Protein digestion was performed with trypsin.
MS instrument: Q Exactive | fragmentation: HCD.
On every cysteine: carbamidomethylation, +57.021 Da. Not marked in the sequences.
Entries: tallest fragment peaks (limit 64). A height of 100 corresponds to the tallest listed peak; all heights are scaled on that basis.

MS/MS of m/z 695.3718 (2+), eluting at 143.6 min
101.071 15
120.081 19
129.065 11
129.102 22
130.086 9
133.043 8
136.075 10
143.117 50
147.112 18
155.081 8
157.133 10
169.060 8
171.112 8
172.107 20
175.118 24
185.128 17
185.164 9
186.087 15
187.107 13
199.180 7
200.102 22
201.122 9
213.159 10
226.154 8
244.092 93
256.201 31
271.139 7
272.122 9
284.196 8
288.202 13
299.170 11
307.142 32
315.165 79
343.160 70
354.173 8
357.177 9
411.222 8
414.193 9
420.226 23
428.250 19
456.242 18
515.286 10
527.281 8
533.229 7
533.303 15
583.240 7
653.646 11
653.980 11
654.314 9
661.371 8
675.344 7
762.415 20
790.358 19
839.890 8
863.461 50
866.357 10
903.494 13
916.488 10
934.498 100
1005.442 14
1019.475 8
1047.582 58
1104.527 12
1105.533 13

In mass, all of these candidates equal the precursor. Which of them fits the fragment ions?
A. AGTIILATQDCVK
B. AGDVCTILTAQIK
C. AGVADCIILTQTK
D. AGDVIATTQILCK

D, namely AGDVIATTQILCK. Compare the matched b and y ions: 2 for A, 5 for B, 4 for C and 13 for D.

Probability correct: 99%
Assignments:
147.112 → y1
307.142 → y2
420.226 → y3
661.371 → y5
762.415 → y6
863.461 → y7
934.498 → y8
1047.582 → y9
129.065 → b2
244.092 → b3
343.160 → b4
456.242 → b5
527.281 → b6
129.102 → y1-H2O
130.086 → y1-NH3
916.488 → y8-H2O
515.286 → y9-H2O^2
101.071 → a2
315.165 → a4
428.250 → a5
157.133 → internal-IA-CO
185.128 → internal-IA
185.164 → internal-VI-CO
213.159 → internal-VI
272.122 → internal-GDV
284.196 → internal-VIA
133.043 → immonium C(cam)